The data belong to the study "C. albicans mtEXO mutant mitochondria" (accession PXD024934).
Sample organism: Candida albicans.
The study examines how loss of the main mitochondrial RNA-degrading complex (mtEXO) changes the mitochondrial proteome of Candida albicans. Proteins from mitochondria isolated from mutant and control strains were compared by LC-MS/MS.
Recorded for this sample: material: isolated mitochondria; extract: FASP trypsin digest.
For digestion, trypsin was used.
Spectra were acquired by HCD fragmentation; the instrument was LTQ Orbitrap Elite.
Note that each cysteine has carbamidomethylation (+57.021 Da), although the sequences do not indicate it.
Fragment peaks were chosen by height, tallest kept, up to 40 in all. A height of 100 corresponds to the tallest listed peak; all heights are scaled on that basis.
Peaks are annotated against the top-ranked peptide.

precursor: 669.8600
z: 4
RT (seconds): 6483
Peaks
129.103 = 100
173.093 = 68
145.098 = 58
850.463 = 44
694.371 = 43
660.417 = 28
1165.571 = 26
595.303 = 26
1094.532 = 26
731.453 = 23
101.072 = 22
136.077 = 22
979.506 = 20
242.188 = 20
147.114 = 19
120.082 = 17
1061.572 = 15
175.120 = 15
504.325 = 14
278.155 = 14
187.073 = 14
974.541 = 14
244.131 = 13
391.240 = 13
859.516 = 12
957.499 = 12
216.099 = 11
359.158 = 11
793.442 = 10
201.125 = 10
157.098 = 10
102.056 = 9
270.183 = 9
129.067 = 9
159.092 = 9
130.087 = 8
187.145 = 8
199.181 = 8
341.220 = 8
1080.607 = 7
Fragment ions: y1 (147.114), y2 (278.155), y3 (391.240), y4 (504.325), y6 (660.417), y7 (731.453), y9 (859.516), y11 (1061.572), b2 (242.188), b10 (974.541), y1-18 (129.103), y1-17 (130.087), internal GGT (216.099), internal GVL (270.183), internal AGVL (341.220), Imm-Q (101.072), Imm-F (120.082)
Call: LKPAFGGTTTAGNASQISDGAAGVLLMK (0.90)
Modified residues: none
Precursor mass error: +5.8 ppm
Backbone bonds with an ion: 10 of 27
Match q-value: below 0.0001
Source protein: acetyl-CoA C-acyltransferase (POT1, A0A1D8PRL6)
Organism: Candida albicans
Measured neutral mass: 2675.411 Da
Order taken from the database: L1-K2, P3-T10, A11-I17, S18-D19, G20-A21, G23-V24
Probably co-isolated: TAADEGVVSFWR [z=2] - b2 (173.093), y1 (175.120), b3 (244.131), b4 (359.158), y4 (595.303), y5 (694.371), y6 (793.442), y7 (850.463), y8 (979.506), y9 (1094.532), y10 (1165.571)